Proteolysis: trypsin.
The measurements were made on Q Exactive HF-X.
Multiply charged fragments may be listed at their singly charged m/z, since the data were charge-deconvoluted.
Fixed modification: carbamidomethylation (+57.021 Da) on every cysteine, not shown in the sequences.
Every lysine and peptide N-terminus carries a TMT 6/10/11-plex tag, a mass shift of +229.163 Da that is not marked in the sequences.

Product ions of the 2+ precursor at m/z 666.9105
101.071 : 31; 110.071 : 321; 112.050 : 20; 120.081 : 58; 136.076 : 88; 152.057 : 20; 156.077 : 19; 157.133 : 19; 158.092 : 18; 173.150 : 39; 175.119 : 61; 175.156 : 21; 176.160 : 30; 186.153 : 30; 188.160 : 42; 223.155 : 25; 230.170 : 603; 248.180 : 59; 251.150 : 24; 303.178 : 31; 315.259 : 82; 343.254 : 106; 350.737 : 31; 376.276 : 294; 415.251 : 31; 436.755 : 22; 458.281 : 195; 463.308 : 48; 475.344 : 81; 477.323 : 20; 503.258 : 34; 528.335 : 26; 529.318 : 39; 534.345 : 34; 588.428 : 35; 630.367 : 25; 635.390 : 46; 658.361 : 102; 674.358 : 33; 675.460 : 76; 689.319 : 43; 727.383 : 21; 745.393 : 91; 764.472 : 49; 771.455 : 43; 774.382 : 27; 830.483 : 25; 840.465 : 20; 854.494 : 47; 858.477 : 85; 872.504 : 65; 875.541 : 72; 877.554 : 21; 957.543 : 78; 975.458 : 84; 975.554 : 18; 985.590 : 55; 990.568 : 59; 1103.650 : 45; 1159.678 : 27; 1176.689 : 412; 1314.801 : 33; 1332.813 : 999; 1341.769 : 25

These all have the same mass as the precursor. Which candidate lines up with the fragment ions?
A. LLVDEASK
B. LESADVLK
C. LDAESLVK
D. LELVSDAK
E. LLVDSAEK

Choice C, LDAESLVK.

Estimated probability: 99%
Matched peaks: 230.17 is cleaved tag | 315.26 is a1 | 343.25 is b1 | 376.28 is y1 | 458.28 is b2 | 475.34 is y2 | 529.32 is b3 | 588.43 is y3 | 630.37 is a4 | 658.36 is b4 | 675.46 is y4 | 727.38 is b5-H2O | 745.39 is b5 | 830.48 is a6 | 840.47 is b6-H2O | 858.48 is b6 | 875.54 is y6 | 957.54 is b7 | 990.57 is y7 | 1332.81 is p